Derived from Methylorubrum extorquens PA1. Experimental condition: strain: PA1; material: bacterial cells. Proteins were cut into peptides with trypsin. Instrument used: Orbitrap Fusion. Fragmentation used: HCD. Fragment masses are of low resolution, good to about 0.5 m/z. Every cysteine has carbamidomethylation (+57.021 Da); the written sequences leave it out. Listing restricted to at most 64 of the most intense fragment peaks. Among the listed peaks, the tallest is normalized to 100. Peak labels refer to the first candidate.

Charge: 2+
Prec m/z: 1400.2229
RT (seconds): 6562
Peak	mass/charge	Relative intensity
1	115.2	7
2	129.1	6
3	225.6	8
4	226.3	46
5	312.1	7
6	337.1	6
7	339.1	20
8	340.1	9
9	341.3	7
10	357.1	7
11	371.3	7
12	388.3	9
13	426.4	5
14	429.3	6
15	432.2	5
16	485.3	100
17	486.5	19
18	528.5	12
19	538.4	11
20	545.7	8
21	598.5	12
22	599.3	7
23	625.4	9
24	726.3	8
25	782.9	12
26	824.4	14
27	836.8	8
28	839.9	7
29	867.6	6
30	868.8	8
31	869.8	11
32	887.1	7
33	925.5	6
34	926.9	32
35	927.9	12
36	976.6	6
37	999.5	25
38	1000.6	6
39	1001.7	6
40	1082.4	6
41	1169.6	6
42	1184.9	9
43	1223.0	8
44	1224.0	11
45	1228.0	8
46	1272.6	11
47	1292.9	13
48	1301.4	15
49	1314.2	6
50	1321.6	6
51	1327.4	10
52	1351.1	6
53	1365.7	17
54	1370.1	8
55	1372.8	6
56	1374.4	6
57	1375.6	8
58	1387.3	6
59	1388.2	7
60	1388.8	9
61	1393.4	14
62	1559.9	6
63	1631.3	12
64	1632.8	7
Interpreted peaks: y3 = 388.3, y4 = 485.3, y5 = 598.5, y8 = 869.8, b5 = 538.4, b6 = 625.4, b8 = 824.4, b11 = 1169.6, y1-H2O = 129.1, y3-NH3 = 371.3
Assignment: AQPQLSQAMLTGMQQWMGTLLPQLK
Conf.: probable, 90%
Modified residues: none
Molecular formula: C123H203N33O35S3
Precursor error: +1.1 ppm
Intensity explained: 25%
Backbone bonds with an ion: 8 of 24
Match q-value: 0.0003
Precursor neutral mass: 2798.431 Da